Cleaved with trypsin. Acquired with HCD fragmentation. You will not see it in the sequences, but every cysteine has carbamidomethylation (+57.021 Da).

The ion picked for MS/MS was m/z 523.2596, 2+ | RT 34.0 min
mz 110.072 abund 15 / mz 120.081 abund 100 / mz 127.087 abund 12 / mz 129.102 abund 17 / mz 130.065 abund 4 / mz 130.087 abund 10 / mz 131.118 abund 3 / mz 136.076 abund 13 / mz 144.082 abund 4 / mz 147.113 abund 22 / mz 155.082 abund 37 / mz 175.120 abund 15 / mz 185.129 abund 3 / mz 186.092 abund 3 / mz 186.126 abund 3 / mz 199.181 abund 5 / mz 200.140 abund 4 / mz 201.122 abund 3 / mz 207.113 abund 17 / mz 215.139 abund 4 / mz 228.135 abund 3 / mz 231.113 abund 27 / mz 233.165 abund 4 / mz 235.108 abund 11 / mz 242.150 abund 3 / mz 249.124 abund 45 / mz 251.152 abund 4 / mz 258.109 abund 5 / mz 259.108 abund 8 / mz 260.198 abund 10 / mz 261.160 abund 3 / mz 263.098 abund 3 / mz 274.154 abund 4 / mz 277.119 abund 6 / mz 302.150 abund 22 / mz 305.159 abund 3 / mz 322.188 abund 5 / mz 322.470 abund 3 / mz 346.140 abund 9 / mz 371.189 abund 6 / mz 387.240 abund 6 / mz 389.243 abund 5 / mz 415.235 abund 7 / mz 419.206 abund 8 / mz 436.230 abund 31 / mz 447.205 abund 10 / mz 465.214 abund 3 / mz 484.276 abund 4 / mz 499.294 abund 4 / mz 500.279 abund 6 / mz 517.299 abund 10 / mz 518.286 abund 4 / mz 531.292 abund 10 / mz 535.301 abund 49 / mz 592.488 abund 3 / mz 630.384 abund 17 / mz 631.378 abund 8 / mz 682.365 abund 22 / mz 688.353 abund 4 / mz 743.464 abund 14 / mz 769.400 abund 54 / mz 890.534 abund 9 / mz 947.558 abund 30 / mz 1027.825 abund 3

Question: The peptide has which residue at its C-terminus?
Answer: It is arginine (R).

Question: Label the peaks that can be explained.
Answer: 175.120 -> y1, 322.188 -> y2, 436.230 -> y3, 535.301 -> y4, 682.365 -> y5, 769.400 -> y6, 277.119 -> b2, 305.159 -> y2-NH3, 419.206 -> y3-NH3, 259.108 -> b2-H2O, 346.140 -> b3-H2O, 249.124 -> a2, 207.113 -> int(FS-CO), 235.108 -> int(FS), 120.081 -> imm(F)

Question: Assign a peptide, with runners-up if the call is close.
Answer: {"EFSFVNFR": 0.99}

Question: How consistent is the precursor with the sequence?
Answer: The deviation from the calculated m/z of 523.2587 is +1.7 ppm.

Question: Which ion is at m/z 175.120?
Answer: Ion y1 is the peak at m/z 175.120: the last residue (R), charge 1+.

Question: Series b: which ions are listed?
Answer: b2.